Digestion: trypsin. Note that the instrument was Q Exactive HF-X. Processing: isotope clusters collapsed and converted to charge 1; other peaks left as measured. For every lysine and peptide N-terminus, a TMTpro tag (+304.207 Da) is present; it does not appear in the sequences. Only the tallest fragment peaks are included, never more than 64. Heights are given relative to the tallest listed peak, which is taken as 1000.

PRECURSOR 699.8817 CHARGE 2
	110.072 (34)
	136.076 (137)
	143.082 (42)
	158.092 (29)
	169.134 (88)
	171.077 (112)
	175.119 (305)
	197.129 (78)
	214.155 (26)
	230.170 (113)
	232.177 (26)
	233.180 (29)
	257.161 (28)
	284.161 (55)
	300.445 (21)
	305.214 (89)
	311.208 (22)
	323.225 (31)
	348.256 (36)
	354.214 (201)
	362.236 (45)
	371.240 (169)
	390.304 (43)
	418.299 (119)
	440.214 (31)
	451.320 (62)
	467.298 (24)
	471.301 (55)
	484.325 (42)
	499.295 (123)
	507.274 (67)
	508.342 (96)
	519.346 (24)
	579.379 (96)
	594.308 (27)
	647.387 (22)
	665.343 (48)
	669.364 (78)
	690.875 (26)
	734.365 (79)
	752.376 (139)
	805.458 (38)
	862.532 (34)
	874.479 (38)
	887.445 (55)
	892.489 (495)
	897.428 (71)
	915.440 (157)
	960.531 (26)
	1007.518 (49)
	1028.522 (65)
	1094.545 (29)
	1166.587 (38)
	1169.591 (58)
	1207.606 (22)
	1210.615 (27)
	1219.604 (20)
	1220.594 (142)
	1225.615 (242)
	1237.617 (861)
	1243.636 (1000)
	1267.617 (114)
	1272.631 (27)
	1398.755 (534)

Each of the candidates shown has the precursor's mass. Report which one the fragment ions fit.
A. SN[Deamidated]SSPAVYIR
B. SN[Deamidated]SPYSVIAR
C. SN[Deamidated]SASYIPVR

The answer is C. Matched ions (b and y): 6 for A, 6 for B and 13 for C.

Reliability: high, 99%
Identified fragments: 175.119 y1, 371.240 y3, 484.325 y4, 647.387 y5, 805.458 y7, 892.489 y8, 1007.518 y9, 507.274 b2, 594.308 b3, 665.343 b4, 752.376 b5, 915.440 b6, 1028.522 b7, 158.092 y1-17, 257.161 y2-17, 354.214 y3-17, 467.298 y4-17, 874.479 y8-18, 734.365 b5-18, 897.428 b6-18, 887.445 a6, 690.875 precursor-18^2, 1398.755 precursor, 136.076 imm. Y, 305.214 tag ion